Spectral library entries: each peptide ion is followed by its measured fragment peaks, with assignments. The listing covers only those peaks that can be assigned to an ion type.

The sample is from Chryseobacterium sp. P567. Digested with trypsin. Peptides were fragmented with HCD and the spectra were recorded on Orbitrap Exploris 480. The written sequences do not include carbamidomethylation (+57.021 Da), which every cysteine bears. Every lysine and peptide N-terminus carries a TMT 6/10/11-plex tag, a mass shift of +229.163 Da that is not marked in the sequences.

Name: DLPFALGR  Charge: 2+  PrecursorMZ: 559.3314
112.087 = 13 (imm. R-17); 120.081 = 7 (imm. F);
158.092 = 27 (y1-17); 175.119 = 65 (y1);
215.114 = 26 (y2-17); 217.133 = 5 (internal PF-28);
230.170 = 40 (tag ion); 232.140 = 11 (y2);
245.128 = 9 (internal PF); 316.165 = 22 (internal PFA);
328.198 = 15 (y3-17); 345.197 = 100 (b1);
345.223 = 8 (y3); 399.234 = 5 (y4-17);
416.262 = 7 (y4); 429.251 = 7 (internal LPFA);
430.287 = 23 (a2); 458.281 = 75 (b2);
550.329 = 12 (precursor-18^2); 555.335 = 11 (b3);
563.330 = 7 (y5); 643.356 = 10 (y6-17);
660.382 = 75 (y6); 674.407 = 15 (a4);
702.402 = 66 (b4); 756.440 = 6 (y7-17);
858.527 = 5 (a6); 886.522 = 20 (b6);
943.543 = 13 (b7)
Confidence: 99%

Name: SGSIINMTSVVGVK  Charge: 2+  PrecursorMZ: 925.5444
230.170 = 100 (tag ion); 289.207 = 9 (a1);
317.202 = 21 (b1); 374.223 = 11 (b2);
376.275 = 88 (y1); 433.260 = 10 (a3);
461.255 = 53 (b3); 475.344 = 20 (y2);
532.365 = 89 (y3); 546.344 = 35 (a4);
556.328 = 6 (b4-18); 574.339 = 66 (b4);
631.433 = 50 (y4); 659.428 = 9 (a5);
687.423 = 49 (b5); 730.501 = 14 (y5);
801.465 = 44 (b6); 817.533 = 24 (y6);
904.517 = 6 (a7); 918.582 = 23 (y7);
932.506 = 21 (b7); 1033.552 = 15 (b8);
1034.557 = 18 (b8+i); 1049.620 = 12 (y8);
1050.625 = 16 (y8+i); 1102.573 = 10 (b9-18);
1103.576 = 13 (b9-18+i); 1120.586 = 19 (b9);
1121.589 = 25 (b9+i); 1163.665 = 25 (y9);
1164.667 = 34 (y9+i); 1201.645 = 10 (b10-18);
1219.654 = 15 (b10); 1276.747 = 13 (y10);
1318.721 = 16 (b11); 1375.744 = 8 (b12);
1474.817 = 5 (b13)
Confidence: 99%

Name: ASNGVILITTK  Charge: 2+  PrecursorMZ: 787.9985
230.170 = 100 (tag ion); 273.212 = 16 (a1);
301.207 = 33 (b1); 360.245 = 7 (a2);
376.276 = 46 (y1); 388.239 = 16 (b2);
474.290 = 8 (a3); 477.323 = 29 (y2);
502.282 = 16 (b3); 531.308 = 4 (a4);
559.303 = 31 (b4); 578.371 = 70 (y3);
630.377 = 33 (a5); 658.372 = 74 (b5);
691.454 = 40 (y4); 743.464 = 7 (a6);
754.429 = 3 (b6-17); 771.455 = 64 (b6);
778.994 = 21 (precursor-18^2); 779.486 = 38 (precursor-17^2);
804.538 = 46 (y5); 856.545 = 4 (a7);
867.510 = 3 (b7-17); 884.539 = 70 (b7);
917.622 = 42 (y6); 997.623 = 44 (b8);
1016.692 = 6 (y7); 1073.711 = 13 (y8);
1098.669 = 15 (b9); 1181.707 = 6 (b10-18);
1187.755 = 8 (y9); 1199.722 = 3 (b10);
1274.786 = 17 (y10)
Confidence: 99%